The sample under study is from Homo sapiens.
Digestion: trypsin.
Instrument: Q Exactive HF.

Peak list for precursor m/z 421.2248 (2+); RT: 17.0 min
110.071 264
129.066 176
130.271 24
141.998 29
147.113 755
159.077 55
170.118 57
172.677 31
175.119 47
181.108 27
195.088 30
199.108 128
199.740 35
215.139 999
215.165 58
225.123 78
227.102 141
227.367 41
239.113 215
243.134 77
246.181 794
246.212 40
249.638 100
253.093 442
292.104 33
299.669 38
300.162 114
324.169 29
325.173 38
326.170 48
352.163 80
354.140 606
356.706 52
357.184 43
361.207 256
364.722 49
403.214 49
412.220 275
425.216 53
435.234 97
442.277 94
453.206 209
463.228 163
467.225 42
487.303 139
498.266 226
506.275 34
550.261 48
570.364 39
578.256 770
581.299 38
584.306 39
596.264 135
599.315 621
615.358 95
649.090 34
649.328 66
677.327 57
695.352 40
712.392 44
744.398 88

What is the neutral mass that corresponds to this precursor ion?
840.435 Da, found by subtracting 1.00728 from the m/z and multiplying the difference by 2.

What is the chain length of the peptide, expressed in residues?
The peptide is 7 residues long.

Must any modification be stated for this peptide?
The answer is no.

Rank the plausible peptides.
EITHDVK
Assignment confidence: confident, 99%
Lower-ranked matches: none found

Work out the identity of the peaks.
mz,ion
110.071,imm(H)
147.113,y1
215.139,a2
225.123,b2-H2O
239.113,int(TH)
243.134,b2
246.181,y2
249.638,y4^2
253.093,int(HD)
300.162,y5^2
326.170,b3-H2O
352.163,int(HDV)
354.140,int(THD)
356.706,y6^2
361.207,y3
412.220,precursor-H2O^2
453.206,int(THDV)
463.228,b4-H2O
467.225,int(ITHD)
498.266,y4
578.256,b5-H2O
581.299,y5-H2O
596.264,b5
599.315,y5
677.327,b6-H2O
712.392,y6

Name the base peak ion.
At m/z 215.139: a2, corresponding to the first 2 residues (EI), charge 1+, minus CO.

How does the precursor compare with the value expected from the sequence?
The calculated m/z equals 421.2243; accordingly, the error equals +1.1 ppm.